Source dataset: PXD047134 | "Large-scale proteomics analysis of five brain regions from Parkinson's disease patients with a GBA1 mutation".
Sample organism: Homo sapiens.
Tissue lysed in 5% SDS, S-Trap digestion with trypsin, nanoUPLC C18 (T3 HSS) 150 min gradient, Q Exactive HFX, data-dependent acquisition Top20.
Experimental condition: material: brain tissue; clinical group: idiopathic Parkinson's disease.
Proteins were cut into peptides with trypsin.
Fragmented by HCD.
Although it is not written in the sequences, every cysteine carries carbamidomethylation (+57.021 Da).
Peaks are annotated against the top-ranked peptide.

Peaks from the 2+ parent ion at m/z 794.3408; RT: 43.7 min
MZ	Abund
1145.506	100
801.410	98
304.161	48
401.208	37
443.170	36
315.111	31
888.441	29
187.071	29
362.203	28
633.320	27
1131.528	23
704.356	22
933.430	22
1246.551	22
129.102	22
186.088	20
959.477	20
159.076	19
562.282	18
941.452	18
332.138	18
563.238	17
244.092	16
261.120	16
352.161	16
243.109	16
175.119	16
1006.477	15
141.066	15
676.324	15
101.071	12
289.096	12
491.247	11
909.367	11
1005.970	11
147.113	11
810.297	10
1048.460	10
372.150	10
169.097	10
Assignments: [(175.119, "y1"), (304.161, "y2"), (563.238, "y5"), (676.324, "y6"), (933.430, "y8"), (1048.460, "y9"), (1145.506, "y10"), (315.111, "b3"), (443.170, "b4"), (101.071, "imm. Q")]
Ranking: {"PGCQPDQELGSDER": 0.99}
PTMs: only the fixed ones | Theoretical neutral mass: 1586.6631 Da | Precursor error: +2.5 ppm | Backbone bonds with an ion: 8 of 13 | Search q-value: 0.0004 | Source protein: Ryanodine receptor 2 (RYR2, Q92736)